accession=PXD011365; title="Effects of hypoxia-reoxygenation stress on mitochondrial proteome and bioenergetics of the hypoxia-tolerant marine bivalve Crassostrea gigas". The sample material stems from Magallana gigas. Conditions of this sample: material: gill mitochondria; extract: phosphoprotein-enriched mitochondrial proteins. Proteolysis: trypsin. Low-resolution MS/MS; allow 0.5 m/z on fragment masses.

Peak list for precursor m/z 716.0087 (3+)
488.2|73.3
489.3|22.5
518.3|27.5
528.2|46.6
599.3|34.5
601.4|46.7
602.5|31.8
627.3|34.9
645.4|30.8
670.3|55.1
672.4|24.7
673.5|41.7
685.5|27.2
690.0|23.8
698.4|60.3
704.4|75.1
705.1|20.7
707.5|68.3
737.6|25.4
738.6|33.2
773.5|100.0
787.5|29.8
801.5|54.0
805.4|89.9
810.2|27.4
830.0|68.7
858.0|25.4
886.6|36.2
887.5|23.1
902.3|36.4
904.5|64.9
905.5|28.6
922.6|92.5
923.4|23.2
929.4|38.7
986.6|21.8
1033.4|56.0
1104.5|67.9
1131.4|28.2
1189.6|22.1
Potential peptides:
1. LEGDIAAMQSDLDDALNAQR, near certain
Molecular formula: C87H144N26O35S
Theoretical neutral mass: 2145.0008 Da
Mass error: +1.6 ppm
Matched intensity: 50%
Bonds covered: 13 of 19
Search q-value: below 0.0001
Source protein: Paramyosin (CGI_10001653, K1QTC1)
Protein positions: 710-729
Taxon: Magallana gigas
Order not fixed by the main ion series: L1-I5, S10-D11, N17-A18
Matched peaks: y4 at 488.2; y5 at 601.4; y6 at 672.4; y7 at 787.5; y8 at 902.3; y12^2+ at 673.5; y15^2+ at 810.2; b5 at 528.2; b6 at 599.3; b7 at 670.3; b8 at 801.5; b9 at 929.4; b11 at 1131.4; b14^2+ at 737.6; b15^2+ at 773.5; b16^2+ at 830.0; b18^2+ at 922.6; b19^2+ at 986.6; y4 isotope at 489.3